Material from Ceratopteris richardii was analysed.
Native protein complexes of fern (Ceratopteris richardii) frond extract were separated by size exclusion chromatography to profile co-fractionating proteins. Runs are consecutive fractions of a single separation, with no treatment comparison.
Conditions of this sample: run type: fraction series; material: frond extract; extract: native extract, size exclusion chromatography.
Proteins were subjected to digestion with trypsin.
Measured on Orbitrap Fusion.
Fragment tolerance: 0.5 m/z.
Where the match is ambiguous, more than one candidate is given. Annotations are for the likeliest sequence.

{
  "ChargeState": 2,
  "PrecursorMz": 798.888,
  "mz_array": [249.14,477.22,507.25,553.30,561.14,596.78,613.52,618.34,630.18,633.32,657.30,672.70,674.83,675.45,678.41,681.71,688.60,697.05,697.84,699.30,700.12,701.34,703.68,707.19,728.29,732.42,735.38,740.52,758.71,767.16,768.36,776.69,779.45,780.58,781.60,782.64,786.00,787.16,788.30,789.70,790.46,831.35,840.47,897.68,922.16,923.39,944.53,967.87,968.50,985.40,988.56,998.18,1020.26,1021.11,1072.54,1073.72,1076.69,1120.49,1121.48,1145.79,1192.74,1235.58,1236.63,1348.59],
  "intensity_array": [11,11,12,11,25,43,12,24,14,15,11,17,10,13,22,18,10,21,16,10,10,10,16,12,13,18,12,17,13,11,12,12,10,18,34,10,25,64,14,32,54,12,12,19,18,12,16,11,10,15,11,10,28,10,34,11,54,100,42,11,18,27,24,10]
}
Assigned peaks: 1120.49 -> y9+, 1235.58 -> y10+, 618.34 -> y10++, 1348.59 -> y11+, 674.83 -> y11++, 249.14 -> b2+, 477.22 -> b4+, 507.25 -> y4-NH3+, 657.30 -> b6-H2O+, 789.70 -> parent-H2O++, 1121.48 -> y9+ 13C, 1236.63 -> y10+ 13C
Sequence: TFLDPTPDWSVYR
Confidence in the match: 0.90
Competing matches: none
PTMs: none
Elemental formula: C75H105N17O22
Theoretical neutral mass: 1595.7620 Da
Bonds covered: 3 of 12
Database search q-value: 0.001
From protein: Purple acid phosphatase (KP509_07G004100, A0A8T2UDP1)
Position in protein: 354-366